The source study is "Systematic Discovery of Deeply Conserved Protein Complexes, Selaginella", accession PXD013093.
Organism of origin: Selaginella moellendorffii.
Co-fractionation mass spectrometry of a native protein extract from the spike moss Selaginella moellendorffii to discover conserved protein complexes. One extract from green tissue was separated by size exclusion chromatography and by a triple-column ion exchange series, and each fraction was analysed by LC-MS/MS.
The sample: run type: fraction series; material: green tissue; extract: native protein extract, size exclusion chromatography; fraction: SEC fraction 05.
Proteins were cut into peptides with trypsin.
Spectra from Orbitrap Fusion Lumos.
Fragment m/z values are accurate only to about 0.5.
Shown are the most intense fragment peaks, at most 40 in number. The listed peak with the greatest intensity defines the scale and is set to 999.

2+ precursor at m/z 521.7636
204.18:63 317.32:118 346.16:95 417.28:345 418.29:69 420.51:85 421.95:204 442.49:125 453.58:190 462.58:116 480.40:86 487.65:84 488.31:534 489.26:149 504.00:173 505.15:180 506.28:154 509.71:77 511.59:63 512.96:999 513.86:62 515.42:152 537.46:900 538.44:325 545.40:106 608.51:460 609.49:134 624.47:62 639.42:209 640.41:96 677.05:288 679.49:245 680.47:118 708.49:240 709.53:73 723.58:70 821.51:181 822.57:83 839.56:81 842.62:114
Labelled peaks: 204.18 -> y2, 317.32 -> y3, 480.40 -> y4, 537.46 -> y5, 608.51 -> y6, 679.49 -> y7, 842.62 -> y8, 421.95 -> y8 2+, 839.56 -> b8, 346.16 -> b3-H2O, 417.28 -> b4-H2O, 488.31 -> b5-H2O, 545.40 -> b6-H2O, 708.49 -> b7-H2O, 821.51 -> b8-H2O, 512.96 -> precursor-H2O 2+, 489.26 -> b5-H2O isotope, 538.44 -> y5 isotope, 609.49 -> y6 isotope, 680.47 -> y7 isotope, 709.53 -> b7-H2O isotope, 822.57 -> b8-H2O isotope
Match: EAYAAGYIGK, 99%
Formula: C48H71N11O15 | Calculated mass: 1041.5131 Da | Error: -0.4 ppm | Cleavages seen: 7 of 9 | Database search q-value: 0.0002 | Order not fixed by the main ion series: E1-A2, G9-K10